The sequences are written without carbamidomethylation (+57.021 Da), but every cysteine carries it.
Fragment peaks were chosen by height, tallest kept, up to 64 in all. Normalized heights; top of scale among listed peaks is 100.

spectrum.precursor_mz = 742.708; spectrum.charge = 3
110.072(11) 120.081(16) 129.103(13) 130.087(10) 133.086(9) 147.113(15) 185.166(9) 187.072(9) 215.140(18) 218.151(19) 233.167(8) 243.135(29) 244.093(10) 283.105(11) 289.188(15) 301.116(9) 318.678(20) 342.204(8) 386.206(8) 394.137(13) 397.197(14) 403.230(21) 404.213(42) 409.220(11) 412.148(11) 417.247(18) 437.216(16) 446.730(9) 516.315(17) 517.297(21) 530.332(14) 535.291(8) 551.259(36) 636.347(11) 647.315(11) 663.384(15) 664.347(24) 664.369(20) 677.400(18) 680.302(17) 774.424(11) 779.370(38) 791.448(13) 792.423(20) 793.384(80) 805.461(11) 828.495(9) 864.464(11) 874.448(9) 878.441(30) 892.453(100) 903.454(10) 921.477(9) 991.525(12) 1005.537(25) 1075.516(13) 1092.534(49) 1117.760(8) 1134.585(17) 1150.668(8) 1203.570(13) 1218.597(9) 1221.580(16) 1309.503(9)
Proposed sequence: LGEHNIEVLEGNEQ(deam)FINAAK
Confidence in the match: 65%
Close rivals: LGEHNIEVLEGNEQFIN(deam)AAK, probability 30%
Same sequence; the site is what is uncertain.
Observed mass: 2225.102 Da
Fragment matches under the best match: 147.11: y1, 218.15: y2, 289.19: y3, 403.23: y4, 516.32: y5, 663.38: y6, 792.42: y7, 921.48: y8, 1092.53: y10, 1221.58: y11, 437.22: b4, 551.26: b5, 664.35: b6, 793.38: b7, 397.20: b7^2, 892.45: b8, 446.73: b8^2, 1005.54: b9, 1134.59: b10, 129.10: y1-H2O, 130.09: y1-NH3, 386.21: y4-NH3, 903.45: y8-H2O, 1075.52: y10-NH3, 1203.57: y11-H2O, 647.32: b6-NH3, 874.45: b8-H2O, 409.22: a4, 636.35: a6, 864.46: a8, 187.07: int(GE), 215.14: int(IE-CO), 243.14: int(IE), 244.09: int(NE), 283.11: int(EGN-H2O), 301.12: int(EGN), 342.20: int(IEV), 110.07: Imm-H, 120.08: Imm-F

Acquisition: Sample origin: Homo sapiens. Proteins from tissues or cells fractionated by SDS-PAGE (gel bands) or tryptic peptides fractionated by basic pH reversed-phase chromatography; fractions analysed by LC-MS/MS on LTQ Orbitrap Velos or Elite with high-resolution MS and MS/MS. Conditions of this sample: clinical group: histologically normal; time: adult; material: pancreas; extract: basic reversed-phase peptide fractionation; method: basic reversed-phase fractionation, LTQ Orbitrap Elite; fraction: 02. Protein cleavage by trypsin. Fragmentation mode: HCD.